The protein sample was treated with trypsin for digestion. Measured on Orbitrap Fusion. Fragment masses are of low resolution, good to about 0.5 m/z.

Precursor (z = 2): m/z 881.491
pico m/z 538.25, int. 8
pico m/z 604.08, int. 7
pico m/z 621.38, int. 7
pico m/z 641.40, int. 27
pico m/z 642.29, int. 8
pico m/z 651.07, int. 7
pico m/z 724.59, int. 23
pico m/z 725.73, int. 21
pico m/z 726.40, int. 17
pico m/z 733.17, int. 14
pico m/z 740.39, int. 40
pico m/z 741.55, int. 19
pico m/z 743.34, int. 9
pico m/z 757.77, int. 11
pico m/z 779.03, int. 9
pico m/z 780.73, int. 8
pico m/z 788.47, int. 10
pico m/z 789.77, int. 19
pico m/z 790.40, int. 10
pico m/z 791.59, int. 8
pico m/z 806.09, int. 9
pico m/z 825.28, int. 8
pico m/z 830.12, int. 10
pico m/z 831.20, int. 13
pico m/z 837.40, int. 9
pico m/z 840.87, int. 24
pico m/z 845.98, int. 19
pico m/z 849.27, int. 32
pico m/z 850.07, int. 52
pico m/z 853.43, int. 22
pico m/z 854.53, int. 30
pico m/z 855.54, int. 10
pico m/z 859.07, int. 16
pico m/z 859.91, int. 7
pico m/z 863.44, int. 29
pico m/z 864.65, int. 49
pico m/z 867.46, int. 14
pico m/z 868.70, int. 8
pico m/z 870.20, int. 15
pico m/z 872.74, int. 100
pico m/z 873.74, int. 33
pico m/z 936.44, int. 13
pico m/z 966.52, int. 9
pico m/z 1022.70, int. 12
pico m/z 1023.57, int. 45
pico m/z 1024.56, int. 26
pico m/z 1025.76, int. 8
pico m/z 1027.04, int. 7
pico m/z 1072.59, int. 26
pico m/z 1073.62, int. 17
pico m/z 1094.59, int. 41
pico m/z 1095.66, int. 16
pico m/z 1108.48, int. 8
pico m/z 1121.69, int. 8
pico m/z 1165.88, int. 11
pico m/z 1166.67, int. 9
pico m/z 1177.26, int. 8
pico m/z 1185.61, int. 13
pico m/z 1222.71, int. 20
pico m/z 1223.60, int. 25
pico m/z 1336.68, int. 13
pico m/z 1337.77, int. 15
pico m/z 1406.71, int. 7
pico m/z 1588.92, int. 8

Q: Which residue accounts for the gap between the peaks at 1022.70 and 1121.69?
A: Peak-to-peak difference 98.99; matches valine (V), residue mass 99.07.

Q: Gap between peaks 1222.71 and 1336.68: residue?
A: The gap equals 113.97 and corresponds to asparagine (N), which has a residue mass of 114.04.

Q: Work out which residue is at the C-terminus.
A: R, arginine.

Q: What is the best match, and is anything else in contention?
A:
1. LAIQNGAAGIIVSNHGAR, secure, 99%

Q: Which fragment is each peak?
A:
ion	m/z
y6	641.40
y7	740.39
y8	853.43
y9	966.52
y10	1023.57
y11	1094.59
y13	1222.71
y14	1336.68
y15++	733.17
b11	1022.70
b12	1121.69
prec-H2O++	872.74
y6 13C	642.29
y7 13C	741.55
y10 13C	1024.56
y11 13C	1095.66

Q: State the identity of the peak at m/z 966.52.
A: The identity of the m/z 966.52 peak is y9: the last 9 residues (IIVSNHGAR), charge 1+.